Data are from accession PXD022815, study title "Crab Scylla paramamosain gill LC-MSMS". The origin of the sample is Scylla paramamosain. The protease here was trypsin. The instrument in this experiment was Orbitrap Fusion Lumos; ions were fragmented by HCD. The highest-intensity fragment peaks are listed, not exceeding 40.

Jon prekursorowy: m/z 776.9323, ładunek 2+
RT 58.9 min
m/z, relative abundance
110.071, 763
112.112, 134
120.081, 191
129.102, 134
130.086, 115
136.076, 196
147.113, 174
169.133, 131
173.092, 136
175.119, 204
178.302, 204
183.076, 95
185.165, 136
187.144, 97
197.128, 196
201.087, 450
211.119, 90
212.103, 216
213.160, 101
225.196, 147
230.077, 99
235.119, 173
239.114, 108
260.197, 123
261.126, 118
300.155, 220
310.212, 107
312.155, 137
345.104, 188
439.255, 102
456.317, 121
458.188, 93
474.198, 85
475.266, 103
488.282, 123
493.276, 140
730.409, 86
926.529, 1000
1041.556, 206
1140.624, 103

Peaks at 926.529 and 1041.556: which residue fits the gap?
It works out to 115.027, which fits aspartate (D) (residue mass 115.027).

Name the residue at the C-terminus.
Arginine (R)

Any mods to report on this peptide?
No modifications to list.

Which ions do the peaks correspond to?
{"a2": 173.092, "y1": 175.119, "b2-H2O": 183.076, "b2": 201.087, "b3": 300.155, "internal PVI": 310.212, "internal VDP": 312.155, "internal PVIE": 439.255, "y4": 488.282, "y6": 730.409, "y8": 926.529, "y9": 1041.556, "y10": 1140.624}

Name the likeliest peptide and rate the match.
* EAVLVDPVIELAER (near certain)

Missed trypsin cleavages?
Missed cleavages: none.